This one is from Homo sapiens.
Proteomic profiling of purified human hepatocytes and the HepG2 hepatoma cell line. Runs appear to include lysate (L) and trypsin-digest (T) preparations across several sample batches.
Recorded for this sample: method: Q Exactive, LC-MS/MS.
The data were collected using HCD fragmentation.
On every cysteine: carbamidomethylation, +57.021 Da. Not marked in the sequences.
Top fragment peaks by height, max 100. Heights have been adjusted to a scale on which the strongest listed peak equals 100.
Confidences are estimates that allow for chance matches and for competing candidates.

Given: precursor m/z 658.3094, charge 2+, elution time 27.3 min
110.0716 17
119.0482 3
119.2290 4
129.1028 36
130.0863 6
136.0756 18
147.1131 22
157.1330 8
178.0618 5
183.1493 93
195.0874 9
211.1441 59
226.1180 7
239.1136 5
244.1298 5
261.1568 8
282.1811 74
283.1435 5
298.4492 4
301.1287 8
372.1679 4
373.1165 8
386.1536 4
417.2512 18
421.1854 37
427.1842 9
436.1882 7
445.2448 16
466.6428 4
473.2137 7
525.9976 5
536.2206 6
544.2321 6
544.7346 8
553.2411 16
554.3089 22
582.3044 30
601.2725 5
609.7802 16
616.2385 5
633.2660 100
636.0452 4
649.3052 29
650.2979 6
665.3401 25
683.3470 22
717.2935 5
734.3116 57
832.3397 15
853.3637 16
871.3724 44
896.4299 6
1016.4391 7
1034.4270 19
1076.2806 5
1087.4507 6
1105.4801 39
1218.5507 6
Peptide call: PLAYHTPDCNK [secure]
Modifications: only the fixed ones
Molecular formula: C57H86N16O18S
Monoisotopic mass: 1314.6027 Da
Precursor mass error: +1.2 ppm
Bonds covered: 10 of 10
Protein: Betaine--homocysteine S-methyltransferase 1 (BHMT, Q93088)
Observed mass: 1314.604 Da
Residues the ladder does not order: none
Fragment annotation: 147.1131 -> y1 +K, 261.1568 -> y2 +N, 421.1854 -> y3 +C, 536.2206 -> y4 +D, 633.2660 -> y5 +P, 734.3116 -> y6 +T, 871.3724 -> y7 +H, 436.1882 -> y7++, 1034.4270 -> y8 +Y, 1105.4801 -> y9 +A, 553.2411 -> y9++, 1218.5507 -> y10 +L, 609.7802 -> y10++, 211.1441 -> b2 +PL, 282.1811 -> b3 +A, 445.2448 -> b4 +Y, 582.3044 -> b5 +H, 683.3470 -> b6 +T, 129.1028 -> y1-H2O, 130.0863 -> y1-NH3, 244.1298 -> y2-NH3, 616.2385 -> y5-NH3, 717.2935 -> y6-NH3, 853.3637 -> y7-H2O, 427.1842 -> y7-H2O++, 1016.4391 -> y8-H2O, 1087.4507 -> y9-H2O, 544.2321 -> y9-H2O++, 544.7346 -> y9-NH3++, 601.2725 -> y10-NH3++, 665.3401 -> b6-H2O, 183.1493 -> a2, 417.2512 -> a4, 554.3089 -> a5, 649.3052 -> prec-H2O++, 239.1136 -> int HT, 301.1287 -> int YH, 372.1679 -> int AYH, 373.1165 -> int PDC, 473.2137 -> int AYHT, 110.0716 -> imm H, 136.0756 -> imm Y